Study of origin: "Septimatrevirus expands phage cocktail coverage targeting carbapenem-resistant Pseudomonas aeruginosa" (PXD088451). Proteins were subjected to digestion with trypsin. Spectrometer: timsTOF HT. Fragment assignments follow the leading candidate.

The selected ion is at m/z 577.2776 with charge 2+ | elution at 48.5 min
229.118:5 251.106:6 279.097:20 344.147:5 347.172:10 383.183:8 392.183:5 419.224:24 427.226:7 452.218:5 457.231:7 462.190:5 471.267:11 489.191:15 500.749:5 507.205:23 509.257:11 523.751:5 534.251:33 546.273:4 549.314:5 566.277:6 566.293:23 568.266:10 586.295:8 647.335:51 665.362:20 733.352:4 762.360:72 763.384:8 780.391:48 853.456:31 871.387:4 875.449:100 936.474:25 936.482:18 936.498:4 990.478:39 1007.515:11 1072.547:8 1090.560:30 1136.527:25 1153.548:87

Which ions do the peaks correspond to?
419.224 = y4 | 534.251 = y5 +D | 647.335 = y6 +L | 762.360 = y7 +D | 875.449 = y8 +L | 990.478 = y9 +D | 279.097 = b2 +YD | 392.183 = b3 +L | 507.205 = b4 +D | 568.266 = precursor-H2O²⁺ | 229.118 = internal DL | 344.147 = internal DLD | 457.231 = internal DLDL

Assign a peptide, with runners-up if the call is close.
#1 YDLDLDSQGK - almost certain, 99%
Another precursor seems to contribute: M[+15.9949]AGVDVGSFQK [z=2] - 566.293 = y5 | 665.362 = y6 | 780.391 = y7 | 936.474 = y9 | 1007.515 = y10